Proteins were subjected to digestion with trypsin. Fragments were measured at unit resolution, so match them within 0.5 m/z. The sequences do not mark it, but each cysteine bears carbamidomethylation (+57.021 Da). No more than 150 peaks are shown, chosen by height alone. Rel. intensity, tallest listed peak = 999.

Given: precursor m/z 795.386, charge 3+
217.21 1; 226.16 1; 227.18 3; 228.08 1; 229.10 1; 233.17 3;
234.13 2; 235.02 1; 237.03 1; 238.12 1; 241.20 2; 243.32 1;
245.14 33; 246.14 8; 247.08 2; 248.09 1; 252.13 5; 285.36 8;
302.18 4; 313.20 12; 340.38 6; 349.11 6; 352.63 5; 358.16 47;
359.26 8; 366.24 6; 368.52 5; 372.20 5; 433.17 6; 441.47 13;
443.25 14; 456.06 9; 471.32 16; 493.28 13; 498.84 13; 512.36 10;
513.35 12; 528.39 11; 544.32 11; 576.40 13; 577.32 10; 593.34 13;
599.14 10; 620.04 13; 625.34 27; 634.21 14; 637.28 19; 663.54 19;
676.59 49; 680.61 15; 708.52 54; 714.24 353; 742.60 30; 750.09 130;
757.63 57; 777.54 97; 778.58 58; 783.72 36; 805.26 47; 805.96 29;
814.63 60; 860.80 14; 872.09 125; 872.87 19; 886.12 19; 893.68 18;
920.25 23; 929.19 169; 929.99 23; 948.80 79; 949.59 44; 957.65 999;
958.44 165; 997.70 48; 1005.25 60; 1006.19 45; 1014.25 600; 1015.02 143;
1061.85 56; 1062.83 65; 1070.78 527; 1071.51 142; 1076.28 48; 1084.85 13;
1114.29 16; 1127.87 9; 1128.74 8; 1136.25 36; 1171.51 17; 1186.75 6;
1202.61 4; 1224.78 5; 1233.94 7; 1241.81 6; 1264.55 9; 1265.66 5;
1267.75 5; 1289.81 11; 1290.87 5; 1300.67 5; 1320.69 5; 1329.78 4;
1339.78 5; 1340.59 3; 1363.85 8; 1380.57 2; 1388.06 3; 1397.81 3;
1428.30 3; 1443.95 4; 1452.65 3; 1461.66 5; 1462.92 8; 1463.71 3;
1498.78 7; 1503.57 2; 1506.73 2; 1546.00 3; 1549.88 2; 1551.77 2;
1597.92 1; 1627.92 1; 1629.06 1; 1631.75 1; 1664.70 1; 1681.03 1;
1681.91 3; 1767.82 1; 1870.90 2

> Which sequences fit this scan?
LMILGNDEPYNNEFKKDESK
P(correct): 99%

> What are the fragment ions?
- 245.14: b2
- 358.16: b3
- 359.26: b3 13C
- 625.34: b6-NH3
- 676.59: y17+++
- 714.24: y18+++
- 750.09: y12++
- 814.63: y13++
- 872.09: y14++
- 929.19: y15++
- 957.65: y16++
- 1014.25: y17++
- 1070.78: y18++
- 1076.28: b18++
- 1136.25: y19++

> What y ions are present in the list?
y12, y13, y14, y15, y16, y17, y18 and y19.

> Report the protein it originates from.
Probable quinol oxidase subunit 2 (qoxA, Q99V36), residues 323 to 342.

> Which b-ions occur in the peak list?
b2, b3 and b18.